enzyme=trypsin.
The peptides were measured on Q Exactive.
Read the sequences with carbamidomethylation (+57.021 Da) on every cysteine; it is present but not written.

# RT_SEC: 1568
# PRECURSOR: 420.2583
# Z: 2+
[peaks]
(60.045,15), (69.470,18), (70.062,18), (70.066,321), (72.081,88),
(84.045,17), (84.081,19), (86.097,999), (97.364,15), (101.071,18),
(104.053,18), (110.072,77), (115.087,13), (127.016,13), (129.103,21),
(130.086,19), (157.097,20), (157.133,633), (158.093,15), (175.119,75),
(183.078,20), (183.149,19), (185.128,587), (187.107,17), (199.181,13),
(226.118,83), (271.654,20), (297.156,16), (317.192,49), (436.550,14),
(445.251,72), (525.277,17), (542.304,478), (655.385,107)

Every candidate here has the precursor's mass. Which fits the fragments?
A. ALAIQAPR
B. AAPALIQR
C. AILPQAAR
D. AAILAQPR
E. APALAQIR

C fits best. A count of matched b and y ions gives 3 for A, 1 for B, 7 for C, 1 for D and 1 for E.

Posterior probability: 99%
Annotation:
| m/z | ion |
|---|---|
| 70.066 | imm. P |
| 84.045 | imm. Q-NH3 |
| 86.097 | imm. L/I |
| 101.071 | imm. Q |
| 157.133 | a2 |
| 158.093 | y1-NH3 |
| 175.119 | y1 |
| 185.128 | b2 |
| 226.118 | int. PQ |
| 271.654 | y5^2 |
| 297.156 | int. PQA |
| 317.192 | y3 |
| 445.251 | y4 |
| 525.277 | y5-NH3 |
| 542.304 | y5 |
| 655.385 | y6 |